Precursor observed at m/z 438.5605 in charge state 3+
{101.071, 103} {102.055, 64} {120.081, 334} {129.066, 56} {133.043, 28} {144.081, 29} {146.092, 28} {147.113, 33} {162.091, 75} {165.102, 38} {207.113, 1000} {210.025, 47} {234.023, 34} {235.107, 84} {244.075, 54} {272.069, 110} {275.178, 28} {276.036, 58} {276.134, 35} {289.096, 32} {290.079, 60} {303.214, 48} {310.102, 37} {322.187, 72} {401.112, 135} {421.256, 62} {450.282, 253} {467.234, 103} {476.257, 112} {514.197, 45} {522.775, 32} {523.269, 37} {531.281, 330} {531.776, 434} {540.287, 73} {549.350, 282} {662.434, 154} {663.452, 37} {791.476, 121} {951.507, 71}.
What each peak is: y1 +K 147.113, y2 +R 303.214, y3 +F 450.282, y4 +V 549.350, y4(2+) 275.178, y5 +L 662.434, y6 +E 791.476, y7 +C(cam) 951.507, y7(2+) 476.257, y8(2+) +Q 540.287, b2 +SF 235.107, y8-18(2+) 531.281, y8-17(2+) 531.776, a2 207.113, int(C(cam)E-18) 272.069, int(FQ) 276.134, int(QC(cam)) 289.096, int(C(cam)E) 290.079, Imm-Q 101.071, Imm-E 102.055, Imm-F 120.081, Imm-C(cam) 133.043
ID: SFQC(cam)ELVFRK
Conf.: very strong
Modified residues: carbamidomethylation on C4; Precursor mass error: -0.1 ppm; Share of listed intensity explained: 79%

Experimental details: The sample material stems from Nicotiana tabacum. Sample conditions: material: leaves; treatment: formaldehyde crosslinking; extract: anti-myc immunoprecipitation. Spectrometer: Q Exactive.